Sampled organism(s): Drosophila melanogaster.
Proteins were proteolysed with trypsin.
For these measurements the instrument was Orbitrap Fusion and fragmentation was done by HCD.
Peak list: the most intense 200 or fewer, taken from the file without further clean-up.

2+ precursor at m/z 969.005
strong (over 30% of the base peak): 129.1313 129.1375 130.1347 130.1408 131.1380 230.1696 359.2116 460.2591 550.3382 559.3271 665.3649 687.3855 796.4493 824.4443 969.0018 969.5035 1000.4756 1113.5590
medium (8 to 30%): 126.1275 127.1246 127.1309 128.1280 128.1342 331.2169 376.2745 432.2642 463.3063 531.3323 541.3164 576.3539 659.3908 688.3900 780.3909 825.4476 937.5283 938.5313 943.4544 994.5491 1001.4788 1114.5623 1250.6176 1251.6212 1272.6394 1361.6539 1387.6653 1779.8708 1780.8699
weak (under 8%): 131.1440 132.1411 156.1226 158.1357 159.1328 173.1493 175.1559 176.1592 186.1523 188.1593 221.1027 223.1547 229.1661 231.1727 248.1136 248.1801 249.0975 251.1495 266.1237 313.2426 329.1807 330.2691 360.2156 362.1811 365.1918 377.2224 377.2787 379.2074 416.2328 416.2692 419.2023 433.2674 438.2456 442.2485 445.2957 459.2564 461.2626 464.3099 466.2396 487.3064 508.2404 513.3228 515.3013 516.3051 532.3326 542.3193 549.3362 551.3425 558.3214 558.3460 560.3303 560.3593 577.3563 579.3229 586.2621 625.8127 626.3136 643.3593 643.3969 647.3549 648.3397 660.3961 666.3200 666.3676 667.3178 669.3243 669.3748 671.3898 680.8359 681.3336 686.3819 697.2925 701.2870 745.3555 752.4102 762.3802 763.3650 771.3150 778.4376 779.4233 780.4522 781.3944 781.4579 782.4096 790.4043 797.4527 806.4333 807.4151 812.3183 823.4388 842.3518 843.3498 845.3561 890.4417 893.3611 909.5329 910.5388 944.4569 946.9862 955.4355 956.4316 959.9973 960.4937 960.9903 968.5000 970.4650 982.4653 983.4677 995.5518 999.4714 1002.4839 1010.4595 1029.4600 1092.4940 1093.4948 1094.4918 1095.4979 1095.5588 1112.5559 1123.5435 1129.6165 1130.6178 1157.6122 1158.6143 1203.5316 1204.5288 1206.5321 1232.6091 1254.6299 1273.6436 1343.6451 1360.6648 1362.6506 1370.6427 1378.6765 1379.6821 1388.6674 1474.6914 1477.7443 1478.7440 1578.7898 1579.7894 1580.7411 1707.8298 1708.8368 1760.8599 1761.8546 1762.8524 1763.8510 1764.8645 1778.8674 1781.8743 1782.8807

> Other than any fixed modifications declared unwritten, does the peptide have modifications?
Yes (a TMT 6/10/11-plex tag on the N-terminus and a TMT 6/10/11-plex tag on K13).

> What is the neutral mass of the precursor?
With 1.00728 as the proton mass, (m/z − 1.00728) × 2 = 1935.995 Da.

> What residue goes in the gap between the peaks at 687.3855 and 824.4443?
Taking the difference yields 137.0588, in agreement with histidine (H), residue mass 137.0589.

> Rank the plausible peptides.
  [TMT6plex]-ETVQHIGYDDSSK[TMT6plex] [almost certain, 99%]

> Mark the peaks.
tag reporter 126.13, tag reporter 127.12, tag reporter 127.13, tag reporter 128.13, tag reporter 128.13, tag reporter 129.13, tag reporter 129.14, tag reporter 130.13, tag reporter 130.14, tag reporter 131.14, tag reporter 131.14, tag reporter 13C 132.14, int. HI-CO 223.15, tag ion 230.17, tag ion 13C 231.17, int. HI 251.15, int. QH 266.12, int. TVQ 329.18, a1 331.22, b1 359.21, b1 13C 360.22, int. VQH 365.19, y1 376.27, y1 13C 377.28, int. QHI 379.21, a2 432.26, a2 13C 433.27, b2-H2O 442.25, y2-H2O 445.30, b2 460.26, b2 13C 461.26, y2 463.31, y2 13C 464.31, int. TVQH 466.24, a3 531.33, a3 13C 532.33, b3-H2O 541.32, b3-H2O 13C 542.32, y3 550.34, y3 13C 551.34, b3 559.33, b3 13C 560.33, y9++ 625.81, y9++ 13C 626.31, y4-H2O 647.35, y4-NH3 648.34, a4 659.39, a4 13C 660.40, y4 665.36, y4 13C 666.37, b4-H2O 669.37, y10-H2O++ 680.84, y10-NH3++ 681.33, b4 687.39, b4 13C 688.39, y5-H2O 762.38, y5-NH3 763.37, y5 780.39, y5 13C 781.39, a5 796.45, a5 13C 797.45, b5-H2O 806.43, b5-NH3 807.42, b5 824.44, b5 13C 825.45, a6 909.53, a6 13C 910.54, b6 937.53, b6 13C 938.53, y6 943.45, y6 13C 944.46, parent-H2O++ 960.00, parent-H2O++ 13C 960.49, parent-H2O++ 13C2 960.99, parent++ 969.00, parent++ 13C 969.50, y7-H2O 982.47, y7-H2O 13C 983.47, b7 994.55, b7 13C 995.55, y7 1000.48, y7 13C 1001.48, y7 13C2 1002.48, y8-H2O 1095.56, y8 1113.56, y8 13C 1114.56, a8 1129.62, a8 13C 1130.62, b8 1157.61, b8 13C 1158.61, y9-H2O 1232.61, y9 1250.62, y9 13C 1251.62, b9-H2O 1254.63, b9 1272.64, b9 13C 1273.64, y10-H2O 1360.66, y10-NH3 1361.65, y10-NH3 13C 1362.65, b10-NH3 1370.64, y10 1378.68, y10 13C 1379.68, b10 1387.67, b10 13C 1388.67, b11 1474.69, y11 1477.74, y11 13C 1478.74, y12 1578.79, y12 13C 1579.79

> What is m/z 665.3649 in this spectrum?
m/z: 665.3649 | Ion: y4 | Description: the last 4 residues (DSSK), charge 1+

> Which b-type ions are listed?
b1, b2, b3, b4, b5, b6, b7, b8, b9, b10 and b11.